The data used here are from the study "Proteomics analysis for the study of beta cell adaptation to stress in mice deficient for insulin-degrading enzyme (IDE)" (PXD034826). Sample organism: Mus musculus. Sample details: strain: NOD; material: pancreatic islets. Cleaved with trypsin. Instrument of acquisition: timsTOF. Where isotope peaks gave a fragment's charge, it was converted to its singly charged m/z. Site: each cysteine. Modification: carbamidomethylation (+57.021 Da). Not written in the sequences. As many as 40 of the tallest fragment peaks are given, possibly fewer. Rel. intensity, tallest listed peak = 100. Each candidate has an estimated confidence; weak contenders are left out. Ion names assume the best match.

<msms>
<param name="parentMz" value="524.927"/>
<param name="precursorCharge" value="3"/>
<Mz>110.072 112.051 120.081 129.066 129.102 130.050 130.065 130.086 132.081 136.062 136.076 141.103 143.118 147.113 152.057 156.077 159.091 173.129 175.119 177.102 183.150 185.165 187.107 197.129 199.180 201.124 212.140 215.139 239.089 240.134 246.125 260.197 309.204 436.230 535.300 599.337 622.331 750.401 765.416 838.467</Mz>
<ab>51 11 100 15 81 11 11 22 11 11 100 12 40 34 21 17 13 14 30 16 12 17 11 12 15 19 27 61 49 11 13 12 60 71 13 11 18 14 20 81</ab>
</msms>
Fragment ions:
mz,ion
175.119,y1 +R
436.230,y4 +GGF
535.300,y5 +V
622.331,y6 +S
120.081,imm F
136.076,imm Y
Best match: DKYVGVSSDSVGGFR - 90%
Molecular formula: C68H105N19O24
Share of listed intensity explained: 28%
Bonds covered: 4 of 14
Protein match: Clathrin interactor 1 (Clint1, Q99KN9)
Species: Mus musculus
Precursor neutral mass: 1571.759 Da